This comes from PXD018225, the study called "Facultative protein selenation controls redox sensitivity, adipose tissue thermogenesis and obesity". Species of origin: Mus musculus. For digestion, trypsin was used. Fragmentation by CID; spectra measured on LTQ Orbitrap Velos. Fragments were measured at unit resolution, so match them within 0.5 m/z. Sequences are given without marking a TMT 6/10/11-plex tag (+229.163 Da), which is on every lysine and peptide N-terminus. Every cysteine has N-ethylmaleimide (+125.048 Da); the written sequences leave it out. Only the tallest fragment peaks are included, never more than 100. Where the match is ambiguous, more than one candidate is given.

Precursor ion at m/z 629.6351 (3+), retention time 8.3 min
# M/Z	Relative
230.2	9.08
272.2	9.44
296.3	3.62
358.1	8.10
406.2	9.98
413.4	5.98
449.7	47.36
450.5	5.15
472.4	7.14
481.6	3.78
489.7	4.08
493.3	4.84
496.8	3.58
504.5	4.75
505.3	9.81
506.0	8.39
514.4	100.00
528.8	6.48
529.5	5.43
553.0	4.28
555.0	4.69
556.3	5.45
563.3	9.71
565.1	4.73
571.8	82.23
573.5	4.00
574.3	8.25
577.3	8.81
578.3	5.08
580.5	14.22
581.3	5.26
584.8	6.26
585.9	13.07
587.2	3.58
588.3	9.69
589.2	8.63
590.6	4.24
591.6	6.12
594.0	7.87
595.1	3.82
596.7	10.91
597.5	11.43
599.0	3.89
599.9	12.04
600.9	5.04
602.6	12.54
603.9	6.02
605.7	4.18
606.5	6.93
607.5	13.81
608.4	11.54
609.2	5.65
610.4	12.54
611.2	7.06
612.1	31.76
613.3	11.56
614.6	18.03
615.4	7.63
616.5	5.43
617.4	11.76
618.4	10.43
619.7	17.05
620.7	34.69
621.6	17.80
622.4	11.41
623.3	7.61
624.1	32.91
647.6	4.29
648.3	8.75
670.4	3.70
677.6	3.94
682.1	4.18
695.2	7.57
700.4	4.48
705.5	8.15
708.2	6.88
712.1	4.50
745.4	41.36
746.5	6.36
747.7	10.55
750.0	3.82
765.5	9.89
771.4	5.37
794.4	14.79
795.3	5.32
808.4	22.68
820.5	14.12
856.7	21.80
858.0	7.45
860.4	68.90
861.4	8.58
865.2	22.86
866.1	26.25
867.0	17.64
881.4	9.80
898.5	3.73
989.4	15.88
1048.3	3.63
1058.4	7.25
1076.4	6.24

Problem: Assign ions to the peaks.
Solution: y2 +PR (272.2), y5 +GYR (648.3), y6^2 +Y (406.2), y7 +S (898.5), y7^2 (449.7), y8^2 +E (514.4), y9^2 +D (571.8), y13^2 (765.5), b1 +Q (358.1), b2 +N (472.4), b5 +GTD (745.4), b6 +D (860.4), b7 +E (989.4), b8 +S (1076.4), b9^2 +Y (620.7), b12^2 +GYR (808.4), b13^2 +P (856.7), y4-17 (574.3), y6-17 (794.4), b5 13C (746.5), y6-17 13C (795.3), b6 13C (861.4)

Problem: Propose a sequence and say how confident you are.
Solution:
1. QNGTDDESYGYRPR	firm, 99%

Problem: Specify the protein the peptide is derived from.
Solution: FRY like transcription coactivator (Fryl, F8VQ05), residues 85 to 98.